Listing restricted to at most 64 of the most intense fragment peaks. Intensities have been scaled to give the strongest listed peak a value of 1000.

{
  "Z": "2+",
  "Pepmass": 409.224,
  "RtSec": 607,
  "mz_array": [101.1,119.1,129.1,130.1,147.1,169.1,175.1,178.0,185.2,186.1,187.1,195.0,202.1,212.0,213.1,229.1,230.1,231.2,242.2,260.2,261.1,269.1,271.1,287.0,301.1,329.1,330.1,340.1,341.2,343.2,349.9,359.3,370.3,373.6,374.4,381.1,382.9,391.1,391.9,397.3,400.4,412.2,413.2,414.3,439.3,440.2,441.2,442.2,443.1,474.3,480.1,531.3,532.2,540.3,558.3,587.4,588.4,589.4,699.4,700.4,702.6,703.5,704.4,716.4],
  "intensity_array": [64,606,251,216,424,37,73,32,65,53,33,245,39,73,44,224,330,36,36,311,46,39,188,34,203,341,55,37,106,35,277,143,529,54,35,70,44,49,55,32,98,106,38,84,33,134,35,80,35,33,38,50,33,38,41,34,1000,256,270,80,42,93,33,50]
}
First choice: TQGGDVIK, 0.99
Mods: none | Formula: C34H60N10O13 | Explained intensity: 49% | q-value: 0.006 | Protein: ABC transporter related (Ccel_2909, B8I8A3) | Protein positions: 344-351 | Species: Ruminiclostridium cellulolyticum | Observed mass: 816.433 Da | Order taken from the database: none
Interpreted peaks:
129.1 → y1-H2O
147.1 → y1
202.1 → a2
212.0 → b2-H2O
230.1 → b2
242.2 → y2-H2O
260.2 → y2
269.1 → b3-H2O
341.2 → y3-H2O
349.9 → y7-H2O^2
359.3 → y3
400.4 → prec-H2O^2
442.2 → b5-NH3
474.3 → y4
531.3 → y5
540.3 → b6-H2O
558.3 → b6
588.4 → y6
589.4 → y6 13C
699.4 → y7-NH3
700.4 → y7-NH3 13C
716.4 → y7

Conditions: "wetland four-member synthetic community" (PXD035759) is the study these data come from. Recorded for this sample: organism: Ruminiclostridium cellulolyticum + Desulfovibrio vulgaris + Methanospirillum hungatei + Methanosaeta concilii; strain: H10 + Hildenborough + JF-1 + GP6; material: cells (quad-culture cell pellet); medium: modified VM medium with 10 g/L cellulose. The sample was digested using trypsin. Fragment spectra were generated by HCD and measured on LTQ Orbitrap Elite. Low-resolution MS/MS; allow 0.5 m/z on fragment masses.